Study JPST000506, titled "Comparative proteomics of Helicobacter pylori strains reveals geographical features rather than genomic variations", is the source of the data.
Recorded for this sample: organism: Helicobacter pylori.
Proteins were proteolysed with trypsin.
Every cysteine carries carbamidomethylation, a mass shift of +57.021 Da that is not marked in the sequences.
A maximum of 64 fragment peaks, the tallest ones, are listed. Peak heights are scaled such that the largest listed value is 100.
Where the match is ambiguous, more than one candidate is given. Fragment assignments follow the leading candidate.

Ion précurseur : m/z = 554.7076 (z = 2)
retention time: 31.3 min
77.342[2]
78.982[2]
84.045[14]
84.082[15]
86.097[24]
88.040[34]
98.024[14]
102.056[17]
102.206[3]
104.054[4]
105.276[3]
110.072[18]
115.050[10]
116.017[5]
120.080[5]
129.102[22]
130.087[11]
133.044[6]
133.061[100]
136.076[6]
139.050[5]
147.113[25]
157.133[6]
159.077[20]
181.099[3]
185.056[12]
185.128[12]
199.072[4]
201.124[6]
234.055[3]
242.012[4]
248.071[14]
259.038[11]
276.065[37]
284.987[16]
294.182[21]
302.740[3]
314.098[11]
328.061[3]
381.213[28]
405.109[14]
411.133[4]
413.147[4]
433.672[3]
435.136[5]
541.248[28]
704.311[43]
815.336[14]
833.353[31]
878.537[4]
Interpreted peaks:
- y5, 704.311
- b2, 276.065
- a1, 88.040
- y6, 833.353
- y4, 541.248
- y3, 381.213
- y1, 147.113
- y1-H2O, 129.102
- y2, 294.182
- imm. E, 102.056
- imm. K-NH3, 84.082
- y6-H2O, 815.336
- a2, 248.071
- b3, 405.109
- imm. E-H2O, 84.045
- y1-NH3, 130.087
- imm. C(cam), 133.044
- imm. Y, 136.076
- imm. F, 120.080
- int YCS, 411.133
ID: DCEYCSFK
Estimated confidence: 99%
Calculated mass: 1107.4001 Da; Mass error: +0.5 ppm; Explained intensity: 55%; Backbone bonds with an ion: 6 of 7; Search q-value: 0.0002; Observed mass: 1107.401 Da; Stretches of unproven order: D1-C2